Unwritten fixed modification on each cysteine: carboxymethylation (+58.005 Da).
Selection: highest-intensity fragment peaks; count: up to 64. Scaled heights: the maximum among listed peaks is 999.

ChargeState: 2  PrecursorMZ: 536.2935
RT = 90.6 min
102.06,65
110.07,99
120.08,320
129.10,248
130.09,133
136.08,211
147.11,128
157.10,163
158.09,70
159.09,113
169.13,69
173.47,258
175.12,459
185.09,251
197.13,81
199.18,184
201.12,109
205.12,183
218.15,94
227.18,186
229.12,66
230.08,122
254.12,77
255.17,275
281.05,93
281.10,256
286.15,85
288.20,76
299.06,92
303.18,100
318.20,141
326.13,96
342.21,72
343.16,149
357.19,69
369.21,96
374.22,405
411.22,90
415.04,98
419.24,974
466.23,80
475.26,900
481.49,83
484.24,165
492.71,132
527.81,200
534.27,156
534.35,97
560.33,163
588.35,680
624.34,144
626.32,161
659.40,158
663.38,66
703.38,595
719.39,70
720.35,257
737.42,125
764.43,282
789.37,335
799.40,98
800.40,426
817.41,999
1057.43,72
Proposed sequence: SPALDGKVER
Conf.: 90%
Mods: none
Formula: C45H78N14O16
Calculated mass: 1070.5720 Da
Error: +0.4 ppm
Backbone bonds with an ion: 4 of 9
Observed mass: 1070.572 Da
Residues whose order the peaks leave open: S1-P2, A3-L4, G6-E9
Ions assigned:
102.06,65 Imm-E
110.07,99 ?
120.08,320 ?
129.10,248 ?
130.09,133 ?
136.08,211 ?
147.11,128 ?
157.10,163 a2
158.09,70 y1-NH3
159.09,113 ?
169.13,69 ?
173.47,258 ?
175.12,459 y1
185.09,251 b2
197.13,81 ?
199.18,184 ?
201.12,109 ?
205.12,183 ?
218.15,94 ?
227.18,186 ?
229.12,66 ?
230.08,122 ?
254.12,77 ?
255.17,275 ?
281.05,93 ?
281.10,256 ?
286.15,85 y2-H2O
288.20,76 ?
299.06,92 ?
303.18,100 ?
318.20,141 ?
326.13,96 ?
342.21,72 ?
343.16,149 ?
357.19,69 ?
369.21,96 b4
374.22,405 ?
411.22,90 ?
415.04,98 ?
419.24,974 ?
466.23,80 b5-H2O
475.26,900 ?
481.49,83 ?
484.24,165 b5
492.71,132 ?
527.81,200 ?
534.27,156 ?
534.35,97 ?
560.33,163 ?
588.35,680 y5
624.34,144 ?
626.32,161 ?
659.40,158 ?
663.38,66 ?
703.38,595 y6
719.39,70 ?
720.35,257 ?
737.42,125 ?
764.43,282 ?
789.37,335 ?
799.40,98 ?
800.40,426 ?
817.41,999 ?
1057.43,72 ?

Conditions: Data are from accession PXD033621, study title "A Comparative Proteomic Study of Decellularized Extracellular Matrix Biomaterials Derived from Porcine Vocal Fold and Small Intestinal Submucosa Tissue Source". The sample analysed here came from Sus scrofa. The study compares the proteomes of decellularized extracellular matrix (dECM) biomaterials from two porcine tissue sources. Native vocal fold tissue, vocal fold dECM, and a commercial small intestinal submucosa dECM were each analysed in six runs. Sample details: material: vocal fold; treatment: decellularized. Enzymatic digestion was performed using trypsin. Instrument | Orbitrap Fusion.